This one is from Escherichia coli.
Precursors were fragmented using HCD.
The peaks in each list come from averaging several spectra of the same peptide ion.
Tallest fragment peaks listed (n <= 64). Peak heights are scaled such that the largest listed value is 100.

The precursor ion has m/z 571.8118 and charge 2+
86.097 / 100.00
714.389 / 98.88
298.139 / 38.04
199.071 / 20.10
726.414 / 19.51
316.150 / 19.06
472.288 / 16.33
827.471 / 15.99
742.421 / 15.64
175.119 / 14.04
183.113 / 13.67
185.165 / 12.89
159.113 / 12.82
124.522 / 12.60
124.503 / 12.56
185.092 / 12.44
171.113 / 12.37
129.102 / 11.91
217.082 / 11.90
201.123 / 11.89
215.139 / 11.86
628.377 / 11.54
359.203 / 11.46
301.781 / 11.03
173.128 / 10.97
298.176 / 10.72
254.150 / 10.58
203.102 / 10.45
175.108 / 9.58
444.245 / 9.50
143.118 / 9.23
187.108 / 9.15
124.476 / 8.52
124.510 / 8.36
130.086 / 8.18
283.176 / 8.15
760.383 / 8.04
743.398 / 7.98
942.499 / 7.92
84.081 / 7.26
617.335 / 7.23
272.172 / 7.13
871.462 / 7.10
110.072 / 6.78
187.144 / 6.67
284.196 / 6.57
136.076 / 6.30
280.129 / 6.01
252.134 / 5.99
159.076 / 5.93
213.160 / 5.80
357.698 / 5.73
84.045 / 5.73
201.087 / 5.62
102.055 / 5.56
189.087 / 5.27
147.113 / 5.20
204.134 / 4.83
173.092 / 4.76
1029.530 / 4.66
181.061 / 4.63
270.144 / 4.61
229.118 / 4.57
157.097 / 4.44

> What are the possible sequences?
LSAENGVLSPR [99%]

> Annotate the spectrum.
84.05 -> immonium E-H2O | 86.10 -> immonium L/I | 102.06 -> immonium E | 173.13 -> a(2)+ | 175.12 -> y(1)+ | 183.11 -> b(2)-H2O+ | 201.12 -> b(2)+ | 254.15 -> b(3)-H2O+ | 272.17 -> y(2)+ | 298.18 -> int. LSP | 359.20 -> y(3)+ | 472.29 -> y(4)+ | 628.38 -> y(6)+ | 742.42 -> y(7)+ | 942.50 -> y(9)+ | 1029.53 -> y(10)+

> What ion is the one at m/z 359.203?
m/z: 359.203 | Ion: y(3)+ | Description: the last 3 residues (SPR), charge 1+